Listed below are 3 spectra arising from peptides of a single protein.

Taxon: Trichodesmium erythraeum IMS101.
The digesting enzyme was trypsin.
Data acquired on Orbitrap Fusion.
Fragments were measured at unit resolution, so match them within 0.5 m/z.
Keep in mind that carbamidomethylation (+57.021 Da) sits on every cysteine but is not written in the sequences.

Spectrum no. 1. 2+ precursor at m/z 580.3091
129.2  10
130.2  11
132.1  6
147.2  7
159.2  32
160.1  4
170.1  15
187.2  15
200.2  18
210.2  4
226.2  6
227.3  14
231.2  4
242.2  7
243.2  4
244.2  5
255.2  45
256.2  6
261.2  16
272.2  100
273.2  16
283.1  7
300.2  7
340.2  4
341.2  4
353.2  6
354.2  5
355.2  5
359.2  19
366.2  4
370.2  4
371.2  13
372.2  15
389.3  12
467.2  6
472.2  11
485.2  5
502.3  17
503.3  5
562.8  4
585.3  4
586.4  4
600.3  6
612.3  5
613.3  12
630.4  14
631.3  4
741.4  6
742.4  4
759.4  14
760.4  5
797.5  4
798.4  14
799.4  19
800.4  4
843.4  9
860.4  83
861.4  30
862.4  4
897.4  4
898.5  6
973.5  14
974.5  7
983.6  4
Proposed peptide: WITEQLQNK (very high, 99%)
Ion assignments: {"129.2": "y1-H2O", "147.2": "y1", "244.2": "y2-NH3", "261.2": "y2", "272.2": "a2", "300.2": "b2", "371.2": "y3-H2O", "372.2": "y3-NH3", "389.3": "y3", "485.2": "y4-NH3", "502.3": "y4", "503.3": "y4 isotope", "612.3": "y5-H2O", "613.3": "y5-NH3", "630.4": "y5", "631.3": "y5 isotope", "741.4": "y6-H2O", "759.4": "y6", "760.4": "y6 isotope", "843.4": "y7-NH3", "860.4": "y7", "861.4": "y7 isotope", "973.5": "y8", "974.5": "y8 isotope"}

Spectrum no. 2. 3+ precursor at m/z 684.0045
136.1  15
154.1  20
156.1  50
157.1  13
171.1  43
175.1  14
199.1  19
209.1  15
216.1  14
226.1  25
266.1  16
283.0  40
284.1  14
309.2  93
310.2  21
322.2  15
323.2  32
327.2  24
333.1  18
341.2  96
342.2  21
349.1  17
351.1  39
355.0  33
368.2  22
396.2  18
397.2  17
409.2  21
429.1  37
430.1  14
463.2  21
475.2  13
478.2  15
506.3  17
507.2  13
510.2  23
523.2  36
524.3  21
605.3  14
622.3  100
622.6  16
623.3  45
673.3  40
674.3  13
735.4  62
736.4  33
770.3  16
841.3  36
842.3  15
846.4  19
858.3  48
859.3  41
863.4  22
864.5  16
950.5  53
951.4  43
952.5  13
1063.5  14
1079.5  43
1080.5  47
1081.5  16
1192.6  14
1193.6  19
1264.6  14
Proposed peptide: [-17.0265]-QNGINYNALESQIVNSFR (very high, 99%)
Ion assignments: {"136.1": "imm. Y", "175.1": "y1", "209.1": "b2-NH3", "226.1": "b2", "266.1": "b3-NH3", "283.0": "b3", "322.2": "y2", "368.2": "y6++ or a4", "396.2": "b4", "409.2": "y3", "506.3": "y4-NH3", "510.2": "b5", "523.2": "y4", "605.3": "y5-NH3", "622.3": "y5", "673.3": "b6", "674.3": "b6 isotope", "735.4": "y6", "736.4": "y6 isotope", "770.3": "b7-NH3", "841.3": "b8-NH3", "842.3": "b8-NH3 isotope", "846.4": "y7-NH3", "858.3": "b8", "863.4": "y7", "864.5": "y7 isotope", "950.5": "y8", "1079.5": "y9", "1192.6": "y10"}

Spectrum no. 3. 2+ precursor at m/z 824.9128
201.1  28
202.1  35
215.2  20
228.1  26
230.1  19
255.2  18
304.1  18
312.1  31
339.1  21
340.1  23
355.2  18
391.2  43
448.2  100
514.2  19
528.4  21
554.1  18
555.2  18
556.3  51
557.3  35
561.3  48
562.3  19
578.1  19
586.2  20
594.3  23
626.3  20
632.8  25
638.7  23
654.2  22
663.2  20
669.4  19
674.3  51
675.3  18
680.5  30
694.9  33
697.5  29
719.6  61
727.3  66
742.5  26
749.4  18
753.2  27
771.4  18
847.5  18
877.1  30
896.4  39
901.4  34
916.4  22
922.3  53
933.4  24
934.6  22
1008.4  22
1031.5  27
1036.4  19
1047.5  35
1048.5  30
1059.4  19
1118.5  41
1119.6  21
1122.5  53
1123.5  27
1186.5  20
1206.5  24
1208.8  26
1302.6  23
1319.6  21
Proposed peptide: DTINSANSGDILGPFK (very high, 99%)
Ion assignments: {"312.1": "b3-H2O", "391.2": "y3", "448.2": "y4", "514.2": "b5-NH3", "561.3": "y5", "562.3": "y5 isotope", "674.3": "y6", "675.3": "y6 isotope", "771.4": "y7-H2O", "916.4": "y9-NH3", "933.4": "y9", "1047.5": "y10", "1118.5": "y11", "1119.6": "y11 isotope", "1302.6": "y13-NH3", "1319.6": "y13"}

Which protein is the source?
peptidylprolyl isomerase (Tery_3559, Q10YN0).

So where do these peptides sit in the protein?
QNGINYNALESQIVNSFR (84-101), DTINSANSGDILGPFK (188-203), WITEQLQNK (238-246).

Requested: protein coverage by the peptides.
43/254 residues (17%).